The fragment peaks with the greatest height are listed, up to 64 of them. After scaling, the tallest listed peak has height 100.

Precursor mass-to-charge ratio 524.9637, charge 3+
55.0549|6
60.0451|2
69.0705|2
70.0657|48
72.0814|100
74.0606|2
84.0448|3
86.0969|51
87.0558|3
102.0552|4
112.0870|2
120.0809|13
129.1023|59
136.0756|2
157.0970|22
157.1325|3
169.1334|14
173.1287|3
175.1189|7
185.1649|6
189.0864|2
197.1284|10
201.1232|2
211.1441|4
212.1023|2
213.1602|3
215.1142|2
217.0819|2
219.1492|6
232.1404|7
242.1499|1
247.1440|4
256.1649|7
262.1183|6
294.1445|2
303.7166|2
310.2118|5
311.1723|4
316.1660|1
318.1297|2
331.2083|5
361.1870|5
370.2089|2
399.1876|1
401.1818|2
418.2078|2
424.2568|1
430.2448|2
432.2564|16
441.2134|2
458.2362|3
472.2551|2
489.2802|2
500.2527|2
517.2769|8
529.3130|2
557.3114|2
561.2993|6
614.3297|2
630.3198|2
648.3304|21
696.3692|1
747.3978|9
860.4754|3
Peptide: GVVFNPVIVSETVGR (prob. 0.99)
Modifications: none
Elemental formula: C71H117N19O21
Theoretical neutral mass: 1571.8671 Da
Matched intensity: 92%
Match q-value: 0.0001
Source protein: Peptide deformylase (def, A0A3F3GWE4)
Protein's organism: Fructobacillus tropaeoli
Residues whose order the peaks leave open: G1-V2, F4-N5
Ion assignments: Imm-V (72.0814), a2 (129.1023), Imm-L/I (86.0969), Imm-P (70.0657), b2 (157.0970), y6 (648.3304), y4 (432.2564), int PV-CO (169.1334), Imm-F (120.0809), int PV (197.1284), y7 (747.3978), b5 (517.2769), b3 (256.1649), y2 (232.1404), y1 (175.1189), int FN (262.1183), y5 (561.2993), int VF-CO (219.1492), int VI-CO (185.1649), int PVI (310.2118), int VFN (361.1870), y3 (331.2083), int VF (247.1440), Imm-E (102.0552), int NPV (311.1723), int VFNP (458.2362), y8 (860.4754), Imm-N (87.0558), Imm-E-H2O (84.0448), int TV-CO (173.1287), int VI (213.1602), int SE-CO (189.0864), int NP (212.1023), int TV (201.1232), Imm-S (60.0451), b5-NH3 (500.2527), y2-NH3 (215.1142), int SE (217.0819), b6 (614.3297), y6-H2O (630.3198), int SET (318.1297), Imm-R-NH3 (112.0870), a5 (489.2802), Imm-T (74.0606), int NPVI (424.2568), b7-NH3 (696.3692)

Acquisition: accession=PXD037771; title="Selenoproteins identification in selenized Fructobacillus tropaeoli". Taxon: Fructobacillus tropaeoli. Digestion enzyme: trypsin. MS/MS on Q Exactive HF, fragmentation by HCD.